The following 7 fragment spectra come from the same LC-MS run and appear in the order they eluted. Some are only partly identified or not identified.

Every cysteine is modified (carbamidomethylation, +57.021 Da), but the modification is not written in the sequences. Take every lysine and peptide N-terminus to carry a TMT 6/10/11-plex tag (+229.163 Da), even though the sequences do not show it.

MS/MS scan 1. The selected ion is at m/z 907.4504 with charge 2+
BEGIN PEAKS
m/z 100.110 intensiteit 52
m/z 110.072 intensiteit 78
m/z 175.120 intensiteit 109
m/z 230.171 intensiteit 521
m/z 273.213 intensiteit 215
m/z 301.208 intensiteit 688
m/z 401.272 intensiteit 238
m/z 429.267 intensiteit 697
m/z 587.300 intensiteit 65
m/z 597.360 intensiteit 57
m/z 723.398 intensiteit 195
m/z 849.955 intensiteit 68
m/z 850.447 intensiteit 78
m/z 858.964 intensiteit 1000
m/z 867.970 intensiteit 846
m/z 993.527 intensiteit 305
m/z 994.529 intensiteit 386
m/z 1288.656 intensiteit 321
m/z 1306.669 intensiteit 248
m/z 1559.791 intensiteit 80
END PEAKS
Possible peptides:
* AQPAGS[Phospho]PSHQIQQR - 0.90
Modified residues: phosphorylation on S6 | Error: +1.5 ppm | Bonds covered: 5 of 13 | Order taken from the database: P3-A4, G5-S6, P7-Q13
Fragment annotation: 110.072 is imm. H | 175.120 is y1 | 230.171 is whole tag | 273.213 is a1 | 301.208 is b1 | 401.272 is a2 | 429.267 is b2 | 597.360 is b4 | 723.398 is b6-H3PO4 | 993.527 is y8

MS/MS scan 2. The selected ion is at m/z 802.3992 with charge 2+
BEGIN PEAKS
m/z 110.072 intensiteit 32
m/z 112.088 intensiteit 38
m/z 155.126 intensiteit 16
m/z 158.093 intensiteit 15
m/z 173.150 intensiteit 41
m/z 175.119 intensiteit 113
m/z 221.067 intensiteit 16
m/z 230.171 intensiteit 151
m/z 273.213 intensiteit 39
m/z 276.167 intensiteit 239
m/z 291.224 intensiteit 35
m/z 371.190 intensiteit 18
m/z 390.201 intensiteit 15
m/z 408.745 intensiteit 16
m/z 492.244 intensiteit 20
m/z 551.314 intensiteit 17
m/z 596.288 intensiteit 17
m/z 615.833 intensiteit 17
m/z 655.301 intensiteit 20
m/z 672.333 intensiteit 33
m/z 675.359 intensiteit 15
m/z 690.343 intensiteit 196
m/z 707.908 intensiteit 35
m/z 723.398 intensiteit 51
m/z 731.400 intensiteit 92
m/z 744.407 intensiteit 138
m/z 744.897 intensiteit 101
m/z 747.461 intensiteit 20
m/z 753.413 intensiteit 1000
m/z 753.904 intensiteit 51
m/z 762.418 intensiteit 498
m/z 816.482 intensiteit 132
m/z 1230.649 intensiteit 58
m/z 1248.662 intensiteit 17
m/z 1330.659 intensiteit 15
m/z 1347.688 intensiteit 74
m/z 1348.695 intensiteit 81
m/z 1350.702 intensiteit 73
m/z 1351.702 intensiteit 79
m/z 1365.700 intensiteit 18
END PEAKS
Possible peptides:
* CKS[Phospho]PTSETR - 0.99
Modified residues: phosphorylation on S3 | Error: -0.3 ppm | Bonds covered: 6 of 8 | Order taken from the database: P4-T5, S6-E7
Fragment annotation: 112.088 is imm. R-NH3 | 158.093 is y1-NH3 | 175.119 is y1 | 230.171 is whole tag | 276.167 is y2 | 390.201 is b1 | 492.244 is y4 | 551.314 is b6-H3PO4++ | 615.833 is b7-H3PO4++ | 672.333 is y6-H2O | 690.343 is y6 | 747.461 is b2 | 753.413 is precursor-H3PO4++ | 816.482 is b3-H3PO4 | 1230.649 is b7-H3PO4

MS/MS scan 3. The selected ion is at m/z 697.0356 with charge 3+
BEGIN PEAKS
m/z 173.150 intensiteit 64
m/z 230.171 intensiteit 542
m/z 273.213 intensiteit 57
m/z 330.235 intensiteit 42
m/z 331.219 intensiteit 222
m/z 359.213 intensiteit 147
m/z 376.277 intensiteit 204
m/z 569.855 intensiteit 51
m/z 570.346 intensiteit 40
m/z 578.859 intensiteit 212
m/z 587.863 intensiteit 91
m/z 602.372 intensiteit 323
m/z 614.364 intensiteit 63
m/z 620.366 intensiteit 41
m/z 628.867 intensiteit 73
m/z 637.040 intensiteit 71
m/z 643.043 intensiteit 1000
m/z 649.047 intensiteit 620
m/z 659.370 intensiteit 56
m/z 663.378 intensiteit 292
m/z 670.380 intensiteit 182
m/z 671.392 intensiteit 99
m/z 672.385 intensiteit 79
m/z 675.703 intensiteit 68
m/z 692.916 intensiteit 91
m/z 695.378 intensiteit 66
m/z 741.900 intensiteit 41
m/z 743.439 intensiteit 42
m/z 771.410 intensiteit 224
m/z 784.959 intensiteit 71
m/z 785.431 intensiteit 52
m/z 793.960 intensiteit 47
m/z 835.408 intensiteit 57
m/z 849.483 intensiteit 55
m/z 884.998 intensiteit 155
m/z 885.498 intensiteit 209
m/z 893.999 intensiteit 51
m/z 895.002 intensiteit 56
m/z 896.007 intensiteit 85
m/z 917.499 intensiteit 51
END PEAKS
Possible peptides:
* EM[Oxidation]TLDQKS[Phospho]PEK - 0.99
Modified residues: oxidation on M2 and phosphorylation on S8 | Error: +3.2 ppm | Bonds covered: 5 of 10 | Order taken from the database: M2-T3, L4-D5, Q6-S8, P9-E10
Fragment annotation: 230.171 is whole tag | 331.219 is a1 | 359.213 is b1 | 376.277 is y1 | 578.859 is y6-H3PO4++ | 602.372 is y3 | 671.392 is y4-H3PO4 | 675.703 is precursor-CH4SO+++ | 692.916 is y8-H3PO4++ | 695.378 is b8-H3PO4++ | 741.900 is y8++ | 743.439 is y9-H3PO4++ | 771.410 is b5-CH4SO | 835.408 is b5

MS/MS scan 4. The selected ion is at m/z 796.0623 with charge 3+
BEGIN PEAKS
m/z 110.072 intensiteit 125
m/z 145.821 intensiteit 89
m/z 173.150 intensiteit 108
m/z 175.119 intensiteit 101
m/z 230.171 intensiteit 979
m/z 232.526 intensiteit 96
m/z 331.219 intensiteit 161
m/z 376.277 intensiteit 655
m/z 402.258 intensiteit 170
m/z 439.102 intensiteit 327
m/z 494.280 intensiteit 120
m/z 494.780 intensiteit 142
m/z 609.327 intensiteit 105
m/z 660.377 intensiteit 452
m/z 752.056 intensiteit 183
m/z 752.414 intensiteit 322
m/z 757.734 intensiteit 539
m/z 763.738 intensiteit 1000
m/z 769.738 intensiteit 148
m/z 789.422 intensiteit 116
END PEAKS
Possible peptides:
* TLTDEVNS[Phospho]PDSDRRDK - 0.50
* TLTDEVNSPDS[Phospho]DRRDK - 0.40
Too few site-determining ions to place the modification firmly.
Fragment annotation (top candidate): 230.171 is whole tag | 331.219 is b1 | 376.277 is y1 | 402.258 is y4++ | 494.280 is y6-H2O++ | 494.780 is y6-H2O++ isotope | 609.327 is y8++ | 660.377 is b4 | 789.422 is b5

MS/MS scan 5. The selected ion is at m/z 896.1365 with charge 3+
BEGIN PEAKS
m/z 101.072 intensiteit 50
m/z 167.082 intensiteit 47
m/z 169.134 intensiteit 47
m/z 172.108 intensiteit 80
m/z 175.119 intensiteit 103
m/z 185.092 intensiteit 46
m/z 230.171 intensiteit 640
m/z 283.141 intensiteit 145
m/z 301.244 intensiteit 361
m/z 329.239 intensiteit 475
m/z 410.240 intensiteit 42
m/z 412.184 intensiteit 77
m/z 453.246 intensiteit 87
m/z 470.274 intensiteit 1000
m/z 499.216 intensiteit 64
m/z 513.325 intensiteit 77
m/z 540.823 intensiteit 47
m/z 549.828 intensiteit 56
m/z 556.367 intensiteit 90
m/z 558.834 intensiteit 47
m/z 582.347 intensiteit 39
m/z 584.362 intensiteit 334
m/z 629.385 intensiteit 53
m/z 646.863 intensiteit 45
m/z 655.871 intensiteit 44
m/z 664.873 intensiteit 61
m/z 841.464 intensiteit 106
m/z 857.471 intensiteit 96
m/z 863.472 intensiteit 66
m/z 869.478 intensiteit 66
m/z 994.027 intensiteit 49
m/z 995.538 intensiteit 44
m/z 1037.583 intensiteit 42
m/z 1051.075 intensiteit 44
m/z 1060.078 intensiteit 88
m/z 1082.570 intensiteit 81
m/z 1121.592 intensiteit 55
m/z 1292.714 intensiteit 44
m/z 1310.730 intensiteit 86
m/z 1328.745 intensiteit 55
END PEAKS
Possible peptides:
* VPSAPGQESPVPDTKST[Phospho]PPTR - 0.45
* VPSAPGQESPVPDT[Phospho]KSTPPTR - 0.15
* VPSAPGQESPVPDTKS[Phospho]TPPTR - 0.15
* VPSAPGQES[Phospho]PVPDTKSTPPTR - 0.10
Too few site-determining ions to place the modification firmly.
Fragment annotation (top candidate): 101.072 is imm. Q | 167.082 is int. PS-H2O | 175.119 is y1 | 185.092 is int. PS | 230.171 is whole tag | 283.141 is int. PGQ | 301.244 is a1 | 329.239 is b1 | 412.184 is int. PGQE | 453.246 is y4-NH3 | 470.274 is y4 | 499.216 is int. PGQES | 513.325 is b3 | 549.828 is y8-H3PO4++ | 556.367 is a4 | 584.362 is b4 | 655.871 is y10-H3PO4++ | 863.472 is precursor-H3PO4+++ | 995.538 is b8 | 1060.078 is b17-H3PO4++ | 1082.570 is b9 | 1310.730 is y10-H3PO4

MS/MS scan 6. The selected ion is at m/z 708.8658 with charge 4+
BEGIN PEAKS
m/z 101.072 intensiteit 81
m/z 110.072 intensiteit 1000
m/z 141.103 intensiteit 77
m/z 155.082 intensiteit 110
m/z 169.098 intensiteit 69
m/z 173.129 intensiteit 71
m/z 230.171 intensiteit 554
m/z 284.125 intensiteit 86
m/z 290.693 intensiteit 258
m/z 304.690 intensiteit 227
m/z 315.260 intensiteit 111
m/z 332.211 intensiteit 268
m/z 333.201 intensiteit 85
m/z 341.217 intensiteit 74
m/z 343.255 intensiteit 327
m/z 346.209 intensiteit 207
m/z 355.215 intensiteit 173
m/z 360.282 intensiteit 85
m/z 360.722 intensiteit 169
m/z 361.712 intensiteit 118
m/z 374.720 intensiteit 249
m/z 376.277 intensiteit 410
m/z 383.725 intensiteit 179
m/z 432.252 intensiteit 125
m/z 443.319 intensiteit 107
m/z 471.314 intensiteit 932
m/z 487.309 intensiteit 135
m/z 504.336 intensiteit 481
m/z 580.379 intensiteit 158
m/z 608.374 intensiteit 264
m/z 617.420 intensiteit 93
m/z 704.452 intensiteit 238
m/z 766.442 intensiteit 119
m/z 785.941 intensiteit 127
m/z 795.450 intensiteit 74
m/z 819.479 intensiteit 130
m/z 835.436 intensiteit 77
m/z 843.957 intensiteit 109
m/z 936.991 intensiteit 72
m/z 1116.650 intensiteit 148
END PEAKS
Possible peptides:
* LQHTGPADDGATRS[Phospho]PSIDSIQK - 0.85
* LQHTGPADDGAT[Phospho]RSPSIDSIQK - 0.10
Too few site-determining ions to place the modification firmly.
Modified residues: phosphorylation on S14 | Error: +4.2 ppm | Bonds covered: 12 of 21 | Order taken from the database: A7-S14, P15-I17
Fragment annotation (top candidate): 101.072 is imm. Q | 110.072 is imm. H | 141.103 is int. PA-CO | 155.082 is int. GP | 169.098 is int. PA | 230.171 is whole tag | 284.125 is int. PAD | 304.690 is b3++ | 315.260 is a1 | 343.255 is b1 | 346.209 is b4-H2O++ | 355.215 is b4++ | 374.720 is b5-H2O++ | 376.277 is y1 | 383.725 is b5++ | 432.252 is b6++ | 443.319 is a2 | 471.314 is b2 | 487.309 is y2-NH3 | 504.336 is y2 | 580.379 is a3 | 608.374 is b3 | 617.420 is y3 | 704.452 is y4 | 766.442 is b5 | 785.941 is y13-H3PO4++ | 819.479 is y5 | 1116.650 is y8

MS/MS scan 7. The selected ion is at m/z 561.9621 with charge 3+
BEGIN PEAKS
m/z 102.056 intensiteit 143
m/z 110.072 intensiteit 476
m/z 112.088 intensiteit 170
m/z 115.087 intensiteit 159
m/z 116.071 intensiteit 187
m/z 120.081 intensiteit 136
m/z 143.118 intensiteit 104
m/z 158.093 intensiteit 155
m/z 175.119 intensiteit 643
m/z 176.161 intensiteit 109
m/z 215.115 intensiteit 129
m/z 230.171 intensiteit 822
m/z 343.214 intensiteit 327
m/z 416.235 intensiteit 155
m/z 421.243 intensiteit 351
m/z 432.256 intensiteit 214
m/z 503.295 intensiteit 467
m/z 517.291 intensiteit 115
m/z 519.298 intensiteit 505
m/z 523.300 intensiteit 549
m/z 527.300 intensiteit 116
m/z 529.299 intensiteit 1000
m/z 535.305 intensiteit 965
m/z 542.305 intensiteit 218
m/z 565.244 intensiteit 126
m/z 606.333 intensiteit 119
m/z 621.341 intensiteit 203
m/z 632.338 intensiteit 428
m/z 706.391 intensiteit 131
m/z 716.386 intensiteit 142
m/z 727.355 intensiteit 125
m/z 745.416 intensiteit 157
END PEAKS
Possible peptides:
* EGLRSS[Phospho]LEASLGR - 0.60
* EGLRS[Phospho]SLEASLGR - 0.40
Too few site-determining ions to place the modification firmly.
Fragment annotation (top candidate): 102.056 is imm. E | 112.088 is imm. R-NH3 | 158.093 is y1-NH3 | 175.119 is y1 | 215.115 is y2-NH3 | 230.171 is whole tag | 343.214 is b4++ | 416.235 is b2 | 421.243 is b6-H3PO4++ | 432.256 is y4 | 503.295 is y5 | 529.299 is precursor-H3PO4+++ | 542.305 is b8-H3PO4++ | 621.341 is b10-H3PO4++ | 632.338 is y6 | 706.391 is b12-H3PO4++ | 745.416 is y7

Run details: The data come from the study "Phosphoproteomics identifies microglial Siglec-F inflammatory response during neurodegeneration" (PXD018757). Sample: Mus musculus. enzyme=trypsin. Fragment ions were generated by HCD.